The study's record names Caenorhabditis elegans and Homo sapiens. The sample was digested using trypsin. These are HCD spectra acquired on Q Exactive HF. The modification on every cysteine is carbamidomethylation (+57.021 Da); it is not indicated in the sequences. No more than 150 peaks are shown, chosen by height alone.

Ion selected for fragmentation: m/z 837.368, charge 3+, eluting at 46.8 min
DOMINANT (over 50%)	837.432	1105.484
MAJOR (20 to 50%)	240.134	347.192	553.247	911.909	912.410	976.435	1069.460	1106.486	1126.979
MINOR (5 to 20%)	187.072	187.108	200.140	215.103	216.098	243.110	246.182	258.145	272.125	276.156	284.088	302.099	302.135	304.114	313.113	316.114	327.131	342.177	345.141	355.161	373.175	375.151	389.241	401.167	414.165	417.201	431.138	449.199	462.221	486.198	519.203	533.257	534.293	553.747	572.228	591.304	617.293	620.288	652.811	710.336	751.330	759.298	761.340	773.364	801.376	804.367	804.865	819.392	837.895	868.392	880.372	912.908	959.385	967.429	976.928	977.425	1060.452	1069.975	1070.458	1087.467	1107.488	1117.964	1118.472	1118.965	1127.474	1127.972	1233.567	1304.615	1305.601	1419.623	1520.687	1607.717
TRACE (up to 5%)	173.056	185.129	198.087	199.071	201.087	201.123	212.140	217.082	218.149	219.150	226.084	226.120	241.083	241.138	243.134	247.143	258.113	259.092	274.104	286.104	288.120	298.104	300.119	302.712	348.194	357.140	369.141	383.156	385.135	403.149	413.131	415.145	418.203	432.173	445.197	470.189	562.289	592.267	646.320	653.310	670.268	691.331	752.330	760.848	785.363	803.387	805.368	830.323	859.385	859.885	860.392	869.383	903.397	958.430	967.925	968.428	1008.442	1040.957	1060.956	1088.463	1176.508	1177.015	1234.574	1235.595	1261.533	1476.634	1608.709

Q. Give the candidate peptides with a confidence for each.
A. ASVDGEESQSTDAKPQEMSADAEK [almost certain]

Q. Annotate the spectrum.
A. int DG = 173.056 | int GE = 187.072 | int SV = 187.108 | int SQ-H2O = 198.087 | int ES-H2O = 199.071 | int AK = 200.140 | int AE = 201.087 | int VD = 215.103 | int SQ = 216.098 | int ES = 217.082 | int PQ = 226.120 | b3-H2O = 240.134 | int EE-H2O = 241.083 | b3-H2O 13C = 241.138 | b3 = 258.145 | int EE = 259.092 | int VDG = 272.125 | int SAD = 274.104 | y2 = 276.156 | int DGE-H2O = 284.088 | int STD-H2O = 286.104 | int TDA = 288.120 | int GEE-H2O = 298.104 | int DGE = 302.099 | y6-NH3 2+ = 302.135 | int STD = 304.114 | int GEE = 316.114 | int ESQ-H2O = 327.131 | int ESQ = 345.141 | y3 = 347.192 | y3 13C = 348.194 | b4-H2O = 355.161 | b4 = 373.175 | int STDA = 375.151 | int VDGE = 401.167 | int DGEE = 431.138 | y8-NH3 2+ = 432.173 | y4-NH3 = 445.197 | y4 = 462.221 | int PQEM = 486.198 | y5 = 533.257 | y10 2+ = 553.247 | y10 2+ 13C = 553.747 | y11 2+ = 617.293 | y6 = 620.288 | y12 2+ = 652.811 | y12 2+ 13C = 653.310 | b7-H2O = 670.268 | y7 = 751.330 | y7 13C = 752.330 | y14 2+ = 760.848 | y15 2+ = 804.367 | y15 2+ 13C = 804.865 | y15 2+ 13C2 = 805.368 | y16-H2O 2+ = 859.385 | y16-NH3 2+ = 859.885 | y16-NH3 2+ 13C = 860.392 | y16 2+ = 868.392 | y8 = 880.372 | y17-NH3 2+ = 903.397 | y17 2+ = 911.909 | y17 2+ 13C = 912.410 | y17 2+ 13C2 = 912.908 | y18-H2O 2+ = 967.429 | y18-H2O 2+ 13C = 967.925 | y18-H2O 2+ 13C2 = 968.428 | y18 2+ = 976.435 | y18 2+ 13C = 976.928 | y18 2+ 13C2 = 977.425 | y9 = 1008.442 | y19 2+ = 1040.957 | y20-H2O 2+ = 1060.452 | y20-H2O 2+ 13C = 1060.956 | y20 2+ = 1069.460 | y10-H2O = 1087.467 | y10-H2O 13C = 1088.463 | y10 = 1105.484 | y10 13C = 1106.486 | y10 13C2 = 1107.488 | b22 2+ = 1117.964 | y21-NH3 2+ = 1118.472 | y21-NH3 2+ 13C = 1118.965 | y21 2+ = 1126.979 | y21 2+ 13C = 1127.474 | y21 2+ 13C2 = 1127.972 | y22 2+ = 1176.508 | y22 2+ 13C = 1177.015 | y11 = 1233.567 | y11 13C = 1234.574 | y12 = 1304.615 | y14 = 1520.687 | y15 = 1607.717 | y15 13C = 1608.709

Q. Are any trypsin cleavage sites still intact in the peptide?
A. Zero.